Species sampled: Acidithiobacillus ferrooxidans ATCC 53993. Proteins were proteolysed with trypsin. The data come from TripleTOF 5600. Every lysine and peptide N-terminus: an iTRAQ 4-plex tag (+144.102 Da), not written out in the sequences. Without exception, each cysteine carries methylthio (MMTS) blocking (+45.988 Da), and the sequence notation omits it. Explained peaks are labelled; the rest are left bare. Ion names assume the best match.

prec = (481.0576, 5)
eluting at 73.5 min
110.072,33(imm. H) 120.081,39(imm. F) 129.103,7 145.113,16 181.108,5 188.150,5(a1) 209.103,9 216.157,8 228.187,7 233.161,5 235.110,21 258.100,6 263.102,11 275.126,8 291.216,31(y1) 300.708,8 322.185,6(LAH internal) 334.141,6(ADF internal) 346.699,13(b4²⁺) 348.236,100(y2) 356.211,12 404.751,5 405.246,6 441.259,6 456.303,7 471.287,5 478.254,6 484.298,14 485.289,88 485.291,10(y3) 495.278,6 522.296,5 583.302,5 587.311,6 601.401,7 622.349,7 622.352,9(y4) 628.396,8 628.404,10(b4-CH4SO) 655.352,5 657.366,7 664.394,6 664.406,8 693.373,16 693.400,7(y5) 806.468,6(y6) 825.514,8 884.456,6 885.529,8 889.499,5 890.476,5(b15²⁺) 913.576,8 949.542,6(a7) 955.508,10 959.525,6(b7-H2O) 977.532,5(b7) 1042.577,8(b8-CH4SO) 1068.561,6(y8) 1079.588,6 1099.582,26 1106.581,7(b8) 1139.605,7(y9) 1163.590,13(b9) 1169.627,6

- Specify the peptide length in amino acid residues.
  Length: 19 residues.

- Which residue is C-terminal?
  It is lysine (K).

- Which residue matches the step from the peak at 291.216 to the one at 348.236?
  The distance between the peaks is 57.020, which fits the residue mass of glycine (G), 57.021.

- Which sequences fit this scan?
  AGM(ox)KPTSEGVADFLAHHGK (confidence 99%)

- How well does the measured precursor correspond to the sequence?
  The error is -2.9 ppm, given a calculated m/z of 481.0590.